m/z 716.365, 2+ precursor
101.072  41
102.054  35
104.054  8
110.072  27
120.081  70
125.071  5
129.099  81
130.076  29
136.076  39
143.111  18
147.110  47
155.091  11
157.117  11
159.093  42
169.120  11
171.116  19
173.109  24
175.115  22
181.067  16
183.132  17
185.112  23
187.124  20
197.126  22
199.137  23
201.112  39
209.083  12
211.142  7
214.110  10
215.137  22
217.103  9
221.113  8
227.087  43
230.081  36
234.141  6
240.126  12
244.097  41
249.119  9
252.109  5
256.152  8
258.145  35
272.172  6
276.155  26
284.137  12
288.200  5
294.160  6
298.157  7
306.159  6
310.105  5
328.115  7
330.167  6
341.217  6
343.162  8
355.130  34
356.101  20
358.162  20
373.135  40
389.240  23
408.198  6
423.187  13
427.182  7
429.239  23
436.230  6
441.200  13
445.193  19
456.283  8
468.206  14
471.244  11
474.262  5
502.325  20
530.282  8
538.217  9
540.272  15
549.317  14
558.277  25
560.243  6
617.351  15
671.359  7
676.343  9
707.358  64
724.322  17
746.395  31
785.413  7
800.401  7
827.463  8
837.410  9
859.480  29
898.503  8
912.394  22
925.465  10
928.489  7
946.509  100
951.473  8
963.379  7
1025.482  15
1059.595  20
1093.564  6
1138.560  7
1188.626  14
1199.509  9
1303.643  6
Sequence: QDEISLEDLIEK
Match probability: 99%
Close rivals: none
Calculated monoisotopic mass: 1430.7141 Da
Cleavages seen: 9 of 11
Protein's organism: Gallus gallus
Explained peaks:
- 101.07: a1
- 102.05: E immonium
- 258.15: y2-H2O
- 276.16: y2
- 330.17: internal EIS
- 355.13: b3-H2O
- 358.16: internal DEI
- 373.14: b3
- 389.24: y3
- 445.19: internal DEIS
- 468.21: b4-H2O
- 471.24: internal LEDL
- 502.33: y4
- 617.35: y5
- 707.36: p-H2O++
- 746.40: y6
- 859.48: y7
- 912.39: b8-H2O
- 928.49: y8-H2O
- 946.51: y8
- 1025.48: b9-H2O
- 1059.60: y9
- 1138.56: b10-H2O
- 1188.63: y10

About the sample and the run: The biological material was derived from Gallus gallus. Sample details: strain: specific-pathogen-free White Leghorn; material: spleen; time: 4 days post-infection. Proteins were cut into peptides with trypsin. Note that the instrument was Q Exactive.